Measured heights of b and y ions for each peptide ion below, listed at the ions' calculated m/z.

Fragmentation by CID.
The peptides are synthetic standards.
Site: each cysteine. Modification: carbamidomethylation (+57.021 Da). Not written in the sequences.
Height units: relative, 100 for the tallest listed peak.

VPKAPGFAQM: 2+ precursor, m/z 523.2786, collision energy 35
[150.058 1] y1
[197.128 3] b2
[247.160 1] b5^2
[278.117 3] y2
[325.223 5] b3
[349.154 3] y3
[349.205 3] b7^2
[384.724 3] b8^2
[396.261 12] b4
[425.218 1] y8^2
[448.753 36] b9^2
[473.744 100] y9^2
[493.313 1] b5
[496.222 1] y4
[550.335 1] b6
[553.244 1] y5
[650.297 17] y6
[697.403 9] b7
[721.334 10] y7
[768.440 11] b8
[849.429 12] y8
[896.499 5] b9
[946.482 6] y9

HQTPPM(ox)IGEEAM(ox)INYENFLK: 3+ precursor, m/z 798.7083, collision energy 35
[260.197 4] y2
[261.158 1] y4^2
[266.125 3] b2
[281.143 1] b5^2
[354.660 1] b6^2
[367.172 7] b3
[407.211 10] y6^2
[407.265 10] y3
[411.202 3] b7^2
[464.225 9] b4
[464.232 9] y7^2
[504.234 10] b9^2
[520.774 1] y8^2
[521.308 20] y4
[561.278 4] b5
[568.756 15] b10^2
[594.292 13] y9^2
[604.274 25] b11^2
[629.810 10] y10^2
[650.351 21] y5
[677.792 56] b12^2
[694.332 5] y11^2
[708.313 12] b6
[734.334 100] b13^2
[758.853 96] y12^2
[787.364 44] y13^2
[791.355 32] b14^2
[813.414 26] y6
[821.397 13] b7
[843.906 4] y14^2
[872.887 33] b15^2
[878.419 4] b8
[917.424 4] y15^2
[927.457 57] y7
[937.408 43] b16^2
[965.950 2] y16^2
[994.430 14] b17^2
[1007.461 10] b9
[1014.476 45] y17^2
[1040.541 23] y8
[1065.000 3] y18^2
[1067.964 14] b18^2
[1124.506 68] b19^2
[1136.504 10] b10
[1187.577 17] y9
[1207.541 7] b11
[1258.614 7] y10
[1354.577 6] b12
[1387.656 2] y11
[1467.661 2] b13
[1516.699 1] y12
[1573.720 1] y13
[1686.804 1] y14

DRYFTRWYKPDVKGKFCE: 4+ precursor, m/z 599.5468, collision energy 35
[218.103 1] b3^2
[272.135 1] b2
[280.477 1] b6^3
[292.131 1] y4^2
[308.091 4] y2
[320.642 1] y5^2
[328.160 1] y8^3
[342.161 1] b5^2
[342.503 1] b7^3
[384.689 6] y6^2
[403.210 1] y10^3
[420.212 2] b6^2
[439.556 1] b9^3
[455.159 3] y3
[457.564 1] y11^3
[491.737 1] y8^2
[510.249 5] b11^3
[519.590 1] y12^3
[540.263 5] y9^2
[571.624 41] y13^3
[582.267 3] b4
[583.254 4] y4
[594.783 1] b8^2
[604.311 1] y10^2
[604.978 1] b14^3
[605.307 1] y14^3
[640.276 34] y5
[647.676 3] b15^3
[658.830 6] b9^2
[683.315 2] b5
[685.842 2] y11^2
[696.699 5] b16^3
[707.357 24] b10^2
[708.684 9] y16^3
[750.042 8] b17^3
[764.870 100] b11^2
[768.371 9] y6
[778.882 1] y12^2
[814.404 7] b12^2
[839.416 1] b6
[867.439 3] y7
[878.452 1] b13^2
[906.963 1] b14^2
[907.456 1] y14^2
[982.466 1] y8
[1025.495 1] b7
[1044.544 1] b16^2
[1062.522 1] y16^2
[1079.519 1] y9
[1188.558 1] b8
[1207.614 1] y10
[1316.653 1] b9
[1413.706 1] b10

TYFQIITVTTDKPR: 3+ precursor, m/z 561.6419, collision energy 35
[175.119 1] y1
[258.150 1] y4^2
[265.118 11] b2
[272.172 1] y2
[308.674 1] y5^2
[359.198 1] y6^2
[400.267 1] y3
[408.732 1] y7^2
[412.187 2] b3
[459.256 1] y8^2
[515.798 4] y9^2
[540.245 1] b4
[572.340 3] y10^2
[616.341 1] y5
[636.370 10] y11^2
[653.329 1] b5
[709.904 100] y12^2
[717.389 1] y6
[766.413 1] b6
[791.435 2] y13^2
[816.457 1] y7
[867.461 1] b7
[917.505 1] y8
[966.529 1] b8
[1030.589 1] y9
[1067.577 1] b9
[1143.673 1] y10
[1283.652 1] b11

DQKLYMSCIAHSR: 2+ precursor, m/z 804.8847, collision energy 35
[244.093 3] b2
[262.151 4] y2
[372.185 4] y6^2
[372.188 4] b3
[390.191 1] b6^2
[399.210 4] y3
[470.247 10] y4
[481.221 1] y8^2
[485.272 10] b4
[513.723 2] b8^2
[562.752 11] y9^2
[570.265 3] b9^2
[583.331 5] y5
[619.294 6] y10^2
[648.335 9] b5
[674.313 8] b11^2
[683.342 16] y11^2
[717.829 8] b12^2
[743.362 15] y6
[747.371 100] y12^2
[779.376 13] b6
[830.394 12] y7
[866.408 2] b7
[961.434 17] y8
[1026.438 3] b8
[1124.498 32] y9
[1139.522 6] b9
[1210.559 5] b10
[1237.582 18] y10
[1347.618 3] b11
[1365.677 2] y11
[1434.650 6] b12

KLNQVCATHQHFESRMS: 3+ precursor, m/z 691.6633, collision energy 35
[197.099 2] y3^2
[237.090 1] y2
[242.186 2] b2
[292.182 1] b5^2
[305.137 2] y5^2
[356.229 4] b3
[372.197 3] b6^2
[393.191 4] y3
[447.200 15] y7^2
[458.239 1] b8^2
[480.223 33] y4
[484.288 7] b4
[511.230 4] y8^2
[526.769 11] b9^2
[579.759 20] y9^2
[583.356 9] b5
[590.798 40] b10^2
[609.266 26] y5
[630.283 44] y10^2
[659.328 40] b11^2
[665.802 19] y11^2
[732.862 17] b12^2
[743.387 4] b6
[745.817 48] y12^2
[756.334 37] y6
[795.351 37] y13^2
[797.383 33] b13^2
[814.424 5] b7
[840.899 2] b14^2
[859.380 16] y14^2
[893.393 51] y7
[915.472 10] b8
[916.402 100] y15^2
[972.944 81] y16^2
[984.470 5] b16^2
[1021.452 13] y8
[1052.531 17] b9
[1158.511 3] y9
[1180.589 10] b10
[1259.559 2] y10
[1330.596 2] y11
[1490.626 1] y12
[1589.695 1] y13

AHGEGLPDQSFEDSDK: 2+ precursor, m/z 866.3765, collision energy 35
[262.140 1] y2
[266.125 1] b3
[349.172 4] y3
[389.180 1] b8^2
[395.167 4] b4
[452.189 1] b5
[464.199 3] y4
[478.204 1] y8^2
[565.273 47] b6
[584.244 1] y10^2
[593.241 2] y5
[662.326 2] b7
[692.294 1] b13^2
[735.810 1] b14^2
[740.310 3] y6
[762.328 2] y14^2
[777.353 7] b8
[793.324 1] b15^2
[827.342 6] y7
[830.858 9] y15^2
[905.411 4] b9
[955.400 9] y8
[992.443 2] b10
[1070.427 2] y9
[1139.512 2] b11
[1167.480 100] y10
[1268.554 5] b12
[1280.564 4] y11
[1337.586 15] y12
[1383.581 7] b13
[1466.628 3] y13
[1470.613 1] b14
[1523.650 32] y14
[1585.640 4] b15

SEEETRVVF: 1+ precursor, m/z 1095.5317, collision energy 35
[346.124 1] b3
[364.223 1] y3
[475.167 5] b4
[520.324 4] y4
[576.215 3] b5
[621.372 100] y5
[732.316 59] b6
[750.414 44] y6
[831.384 27] b7
[879.457 99] y7
[930.453 60] b8
[1008.500 3] y8

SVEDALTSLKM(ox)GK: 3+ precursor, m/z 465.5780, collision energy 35
[147.113 1] y1
[176.088 1] y3^2
[187.108 13] b2
[204.134 1] y2
[240.136 1] y4^2
[296.678 1] y5^2
[316.150 1] b3
[340.194 1] y6^2
[351.170 1] y3
[390.718 1] y7^2
[431.177 1] b4
[447.260 3] y8^2
[479.265 1] y4
[482.778 3] y9^2
[502.214 1] b5
[540.292 11] y10^2
[592.349 1] y5
[596.300 4] b11^2
[604.813 100] y11^2
[624.811 1] b12^2
[654.347 2] y12^2
[679.381 1] y6
[716.346 1] b7
[780.428 1] y7
[803.378 1] b8
[893.512 1] y8
[916.462 1] b9
[964.550 1] y9
[1044.557 1] b10

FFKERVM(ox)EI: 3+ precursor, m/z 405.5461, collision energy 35
[132.102 6] y1
[212.123 1] b3^2
[261.145 1] y2
[276.644 1] b4^2
[295.144 3] b2
[332.178 1] y5^2
[354.695 1] b5^2
[404.229 1] b6^2
[460.747 9] y7^2
[477.747 19] b7^2
[507.248 1] y4
[534.281 6] y8^2
[542.268 100] b8^2
[552.282 1] b4
[663.349 1] y5
[708.383 1] b5
[792.392 1] y6
[807.451 1] b6

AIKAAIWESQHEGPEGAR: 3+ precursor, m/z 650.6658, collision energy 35
[185.128 1] b2
[228.152 1] b5^2
[246.156 1] y2
[265.140 1] y5^2
[303.178 5] y3
[313.223 2] b3
[358.172 1] y7^2
[377.734 1] b7^2
[384.261 14] b4
[426.702 9] y8^2
[432.220 1] y4
[442.255 1] b8^2
[455.298 6] b5
[490.731 1] y9^2
[529.273 6] y5
[534.247 16] y10^2
[549.801 1] b10^2
[568.382 10] b6
[586.294 24] y6
[598.768 4] y11^2
[618.330 9] b11^2
[682.852 6] b12^2
[691.808 16] y12^2
[711.362 4] b13^2
[715.337 13] y7
[748.350 27] y13^2
[754.461 4] b7
[783.868 60] y14^2
[819.387 100] y15^2
[824.410 4] b15^2
[852.396 8] y8
[883.434 55] y16^2
[883.504 55] b8
[888.439 2] b17^2
[939.977 1] y17^2
[970.536 1] b9
[980.454 1] y9
[1067.486 3] y10
[1098.594 3] b10
[1196.529 1] y11
[1235.653 1] b11
[1382.608 1] y12
[1421.717 1] b13